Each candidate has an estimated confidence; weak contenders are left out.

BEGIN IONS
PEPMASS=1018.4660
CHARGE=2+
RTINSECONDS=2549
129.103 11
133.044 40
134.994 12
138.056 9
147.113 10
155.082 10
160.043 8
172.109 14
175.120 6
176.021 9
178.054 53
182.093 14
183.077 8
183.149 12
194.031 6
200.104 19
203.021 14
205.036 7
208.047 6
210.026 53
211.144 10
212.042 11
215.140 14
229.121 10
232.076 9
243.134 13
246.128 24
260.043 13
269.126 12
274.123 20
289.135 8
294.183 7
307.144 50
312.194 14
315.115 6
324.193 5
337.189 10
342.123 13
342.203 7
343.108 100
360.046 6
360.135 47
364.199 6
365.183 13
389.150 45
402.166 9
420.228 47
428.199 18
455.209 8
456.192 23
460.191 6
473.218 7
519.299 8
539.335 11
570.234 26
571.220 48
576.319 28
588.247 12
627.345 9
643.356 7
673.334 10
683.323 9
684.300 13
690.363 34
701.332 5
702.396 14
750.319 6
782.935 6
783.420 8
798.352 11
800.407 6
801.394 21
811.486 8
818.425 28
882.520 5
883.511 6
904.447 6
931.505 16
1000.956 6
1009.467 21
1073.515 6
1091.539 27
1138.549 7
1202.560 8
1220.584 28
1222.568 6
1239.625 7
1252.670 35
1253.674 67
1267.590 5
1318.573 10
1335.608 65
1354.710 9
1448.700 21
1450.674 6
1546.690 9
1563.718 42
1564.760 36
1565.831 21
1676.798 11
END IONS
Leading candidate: QAC[Carbamidomethyl]IDIDEC[Carbamidomethyl]IQNGVLC[Carbamidomethyl]K
Estimated probability: 99%
Modifications: carbamidomethylation on C3, carbamidomethylation on C9 and carbamidomethylation on C16
Chemical formula: C82H138N24O30S3
Precursor mass error: +0.1 ppm
Bonds covered: 15 of 16
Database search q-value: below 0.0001
Protein's organism: Homo sapiens
Peaks accounted for: y1-H2O+ = 129.10 | C(cam) immonium = 133.04 | y1+ = 147.11 | a2+ = 172.11 | b2-H2O+ = 182.09 | b2-NH3+ = 183.08 | b2+ = 200.10 | internal-ID = 229.12 | internal-AC[Carbamidomethyl] = 232.08 | internal-C[Carbamidomethyl]I-CO = 246.13 | internal-C[Carbamidomethyl]I = 274.12 | y2-H2O+ = 289.14 | y2+ = 307.14 | b3-H2O+ = 342.12 | internal-IDI = 342.20 | b3-NH3+ = 343.11 | b3+ = 360.14 | internal-C[Carbamidomethyl]ID = 389.15 | y3+ = 420.23 | b4-H2O+ = 455.21 | b4-NH3+ = 456.19 | internal-AC[Carbamidomethyl]ID = 460.19 | b4+ = 473.22 | y4+ = 519.30 | b5-H2O+ = 570.23 | b5-NH3+ = 571.22 | y5+ = 576.32 | b5+ = 588.25 | y6-NH3+ = 673.33 | b6-H2O+ = 683.32 | b6-NH3+ = 684.30 | y6+ = 690.36 | b6+ = 701.33 | b7-H2O+ = 798.35 | y7-NH3+ = 801.39 | y7+ = 818.43 | y8+ = 931.51 | parent-H2O++ = 1009.47 | y9+ = 1091.54 | y10-H2O+ = 1202.56 | y10+ = 1220.58 | y11-NH3+ = 1318.57 | y11+ = 1335.61 | y12+ = 1448.70 | y13-NH3+ = 1546.69 | y13+ = 1563.72 | y14+ = 1676.80

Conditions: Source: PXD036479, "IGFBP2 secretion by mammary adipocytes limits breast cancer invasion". Taxon: Homo sapiens. Sample details: material: conditioned medium; extract: GFP-trap immunoprecipitation after DTBP cross-linking. Proteolytic enzyme: trypsin. Instrument used: Q Exactive HF. Fragmentation used: HCD.